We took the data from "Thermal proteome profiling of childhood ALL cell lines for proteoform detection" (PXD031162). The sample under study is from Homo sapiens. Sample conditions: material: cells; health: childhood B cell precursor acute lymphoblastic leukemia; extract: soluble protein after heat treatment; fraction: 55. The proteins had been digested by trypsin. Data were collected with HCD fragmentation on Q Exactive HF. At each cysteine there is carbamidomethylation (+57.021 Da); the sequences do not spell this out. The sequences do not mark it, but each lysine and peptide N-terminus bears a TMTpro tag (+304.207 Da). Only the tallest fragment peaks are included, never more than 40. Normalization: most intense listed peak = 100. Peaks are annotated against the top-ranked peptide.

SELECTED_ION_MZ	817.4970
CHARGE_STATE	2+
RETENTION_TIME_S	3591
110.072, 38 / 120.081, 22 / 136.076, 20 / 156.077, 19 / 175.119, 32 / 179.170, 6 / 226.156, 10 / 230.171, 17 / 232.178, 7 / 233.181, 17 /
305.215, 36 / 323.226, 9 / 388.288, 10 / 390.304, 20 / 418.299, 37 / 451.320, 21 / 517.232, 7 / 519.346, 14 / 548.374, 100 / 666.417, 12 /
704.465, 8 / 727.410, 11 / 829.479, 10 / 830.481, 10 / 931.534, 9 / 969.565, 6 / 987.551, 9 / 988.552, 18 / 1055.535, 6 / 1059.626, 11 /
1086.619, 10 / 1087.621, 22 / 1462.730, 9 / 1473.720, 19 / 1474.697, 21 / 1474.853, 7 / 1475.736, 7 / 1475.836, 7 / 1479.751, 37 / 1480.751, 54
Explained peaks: 451.32 (y1 +K) | 548.37 (y2 +P) | 704.47 (y4 +GV) | 418.30 (b1 +I) | 519.35 (b2 +T) | 666.42 (b3 +F) | 829.48 (b4 +Y) | 987.55 (b6 +TG) | 1086.62 (b7 +V) | 390.30 (a1) | 120.08 (imm(F)) | 136.08 (imm(Y)) | 305.22 (tag ion) | 830.48 (b4 isotope)
Shortlist:
- ITFYTGVPK (prob. 0.99)
Modified residues: only the fixed ones; Formula: C66[13C]14H126N12[15N]4O19; Precursor error: +3.6 ppm; Intensity explained: 44%; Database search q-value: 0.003; From protein: Coagulation factor XIII A chain (F13A1, P00488); Taxon: Homo sapiens; Precursor neutral mass: 1632.979 Da; Residues the ladder does not order: none